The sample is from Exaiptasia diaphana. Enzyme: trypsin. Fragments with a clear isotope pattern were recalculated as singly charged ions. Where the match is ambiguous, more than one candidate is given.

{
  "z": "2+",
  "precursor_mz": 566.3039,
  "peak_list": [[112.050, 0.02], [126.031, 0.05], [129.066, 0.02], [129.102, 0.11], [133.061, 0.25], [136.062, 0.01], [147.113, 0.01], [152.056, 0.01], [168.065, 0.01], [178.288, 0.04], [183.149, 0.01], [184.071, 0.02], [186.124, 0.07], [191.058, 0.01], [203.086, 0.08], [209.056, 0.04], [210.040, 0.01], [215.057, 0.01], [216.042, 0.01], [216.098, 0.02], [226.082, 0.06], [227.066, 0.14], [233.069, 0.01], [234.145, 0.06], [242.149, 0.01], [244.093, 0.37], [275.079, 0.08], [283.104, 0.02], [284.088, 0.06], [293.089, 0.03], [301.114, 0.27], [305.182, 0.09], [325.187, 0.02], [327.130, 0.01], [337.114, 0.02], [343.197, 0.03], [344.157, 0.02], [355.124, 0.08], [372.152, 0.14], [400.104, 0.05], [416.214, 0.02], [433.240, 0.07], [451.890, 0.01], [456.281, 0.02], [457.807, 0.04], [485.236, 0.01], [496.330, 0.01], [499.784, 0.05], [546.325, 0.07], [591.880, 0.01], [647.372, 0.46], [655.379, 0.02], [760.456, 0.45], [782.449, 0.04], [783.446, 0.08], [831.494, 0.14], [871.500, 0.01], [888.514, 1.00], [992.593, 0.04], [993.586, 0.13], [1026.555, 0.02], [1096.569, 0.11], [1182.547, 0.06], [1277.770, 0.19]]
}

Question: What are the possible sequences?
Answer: DQGAITLQASK, 99%

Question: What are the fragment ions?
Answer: {"888.514": "y9", "647.372": "y6", "760.456": "y7", "244.093": "b2", "301.114": "b3", "372.152": "b4", "831.494": "y8", "227.066": "b2-NH3", "129.102": "y1-H2O", "305.182": "y3", "355.124": "b4-NH3", "433.240": "y4", "546.325": "y5", "284.088": "b3-NH3", "226.082": "b2-H2O", "234.145": "y2", "499.784": "y10-H2O++", "343.197": "int. TLQ", "283.104": "b3-H2O", "325.187": "int. TLQ-H2O", "344.157": "a4", "216.098": "a2", "456.281": "int. ITLQ", "129.066": "int. GA", "416.214": "y4-NH3", "485.236": "b5", "242.149": "int. LQ", "147.113": "y1"}

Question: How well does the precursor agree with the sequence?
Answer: Error in ppm: +0.1 (calculated m/z 566.3039).